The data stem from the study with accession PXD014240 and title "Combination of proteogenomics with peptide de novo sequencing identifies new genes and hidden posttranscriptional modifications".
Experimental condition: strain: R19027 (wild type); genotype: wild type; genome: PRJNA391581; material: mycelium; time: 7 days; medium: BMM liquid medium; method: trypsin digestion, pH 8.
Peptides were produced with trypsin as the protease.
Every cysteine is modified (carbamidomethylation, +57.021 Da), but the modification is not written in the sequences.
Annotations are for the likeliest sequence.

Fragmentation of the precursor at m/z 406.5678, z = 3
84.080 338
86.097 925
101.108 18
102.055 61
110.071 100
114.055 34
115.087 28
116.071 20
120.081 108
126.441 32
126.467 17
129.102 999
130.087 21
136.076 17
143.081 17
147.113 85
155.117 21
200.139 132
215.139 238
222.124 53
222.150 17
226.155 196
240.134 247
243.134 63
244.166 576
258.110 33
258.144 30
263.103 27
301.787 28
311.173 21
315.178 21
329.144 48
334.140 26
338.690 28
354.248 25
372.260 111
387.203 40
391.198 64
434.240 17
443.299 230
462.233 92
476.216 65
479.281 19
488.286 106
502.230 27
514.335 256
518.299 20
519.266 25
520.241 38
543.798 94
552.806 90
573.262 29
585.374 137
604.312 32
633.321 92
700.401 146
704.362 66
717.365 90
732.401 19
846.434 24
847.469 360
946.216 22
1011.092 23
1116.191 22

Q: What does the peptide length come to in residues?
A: Its length is 11 residues.

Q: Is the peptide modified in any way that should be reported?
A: No, there is none to report.

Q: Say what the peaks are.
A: immonium K-NH3 84.080, immonium L/I 86.097, immonium K 101.108, immonium E 102.055, internal-AA-CO 115.087, immonium F 120.081, y1-H2O 129.102, y1-NH3 130.087, internal-AA 143.081, y1 147.113, internal-AK 200.139, a2 215.139, y4++ 222.150, y2-H2O 226.155, internal-EK-H2O 240.134, b2 243.134, y2 244.166, internal-DAA 258.110, internal-EK 258.144, internal-FD 263.103, internal-DAAA 329.144, internal-FDA 334.140, y3-H2O 354.248, y3 372.260, internal-KFD 391.198, y4 443.299, internal-KFDA 462.233, y9-H2O++ 479.281, y9++ 488.286, y5 514.335, b4 518.299, internal-EKFD 520.241, y10-H2O++ 543.798, y10++ 552.806, y6 585.374, b5 633.321, y7 700.401, b6 704.362, b8 846.434, y8 847.469

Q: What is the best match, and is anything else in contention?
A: LEKFDAAAKPK
Confidence in the match: 99%